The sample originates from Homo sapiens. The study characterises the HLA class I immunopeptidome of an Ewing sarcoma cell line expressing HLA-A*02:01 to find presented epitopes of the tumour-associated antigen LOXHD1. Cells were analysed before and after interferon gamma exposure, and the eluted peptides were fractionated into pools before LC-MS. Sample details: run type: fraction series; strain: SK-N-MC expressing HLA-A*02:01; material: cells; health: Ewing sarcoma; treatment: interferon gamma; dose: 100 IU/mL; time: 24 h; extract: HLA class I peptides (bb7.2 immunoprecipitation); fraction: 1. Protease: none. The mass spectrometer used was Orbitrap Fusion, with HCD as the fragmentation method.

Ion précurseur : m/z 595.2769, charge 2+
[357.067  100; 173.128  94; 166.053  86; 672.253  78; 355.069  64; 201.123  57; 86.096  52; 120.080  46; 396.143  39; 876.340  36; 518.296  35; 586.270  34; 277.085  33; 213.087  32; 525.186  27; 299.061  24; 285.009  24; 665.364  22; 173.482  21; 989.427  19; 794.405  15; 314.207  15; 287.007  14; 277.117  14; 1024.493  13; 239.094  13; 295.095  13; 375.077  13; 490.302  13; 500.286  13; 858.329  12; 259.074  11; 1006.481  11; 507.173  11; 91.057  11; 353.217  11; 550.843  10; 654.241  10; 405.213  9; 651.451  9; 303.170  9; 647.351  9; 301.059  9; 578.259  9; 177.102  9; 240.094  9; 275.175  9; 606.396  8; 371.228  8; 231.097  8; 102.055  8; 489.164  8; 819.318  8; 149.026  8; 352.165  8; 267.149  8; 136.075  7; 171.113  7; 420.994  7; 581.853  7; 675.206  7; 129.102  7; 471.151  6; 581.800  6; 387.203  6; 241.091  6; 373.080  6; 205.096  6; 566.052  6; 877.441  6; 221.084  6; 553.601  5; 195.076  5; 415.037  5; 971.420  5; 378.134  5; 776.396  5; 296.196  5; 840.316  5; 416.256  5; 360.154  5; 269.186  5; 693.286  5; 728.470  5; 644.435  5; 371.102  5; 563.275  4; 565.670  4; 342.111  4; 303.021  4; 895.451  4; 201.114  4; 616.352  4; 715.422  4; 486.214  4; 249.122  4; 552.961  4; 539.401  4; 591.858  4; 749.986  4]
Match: SLIGFFETEM[+15.9949], confident, 99%
Mods: oxidation on M10
Error: +1.7 ppm
Bond coverage: 8 of 9
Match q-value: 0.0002
Protein: Isoleucine--tRNA ligase, cytoplasmic (IARS1, P41252)
Residues: 702-711
Order not shown by the fragments: S1-L2
Peak identities:
mz,ion
86.096,Imm-L/I
102.055,Imm-E
120.080,Imm-F
166.053,y1
171.113,int(IG)
173.128,a2
177.102,int(GF-CO)
201.123,b2
205.096,int(GF)
231.097,y2-CH4SO
249.122,int(FE-CO)
277.085,y2-H2O
277.117,int(FE)
295.095,y2
296.196,b3-H2O
314.207,b3
352.165,int(GFF)
353.217,b4-H2O
371.228,b4
378.134,y3-H2O
396.143,y3
490.302,a5
500.286,b5-H2O
507.173,y4-H2O
518.296,b5
525.186,y4
563.275,precursor-CH4SO 2+
586.270,precursor-H2O 2+
647.351,b6-H2O
654.241,y5-H2O
665.364,b6
672.253,y5
776.396,b7-H2O
794.405,b7
819.318,y6
858.329,y7-H2O
876.340,y7
877.441,b8-H2O
895.451,b8
971.420,y8-H2O
989.427,y8
1006.481,b9-H2O
1024.493,b9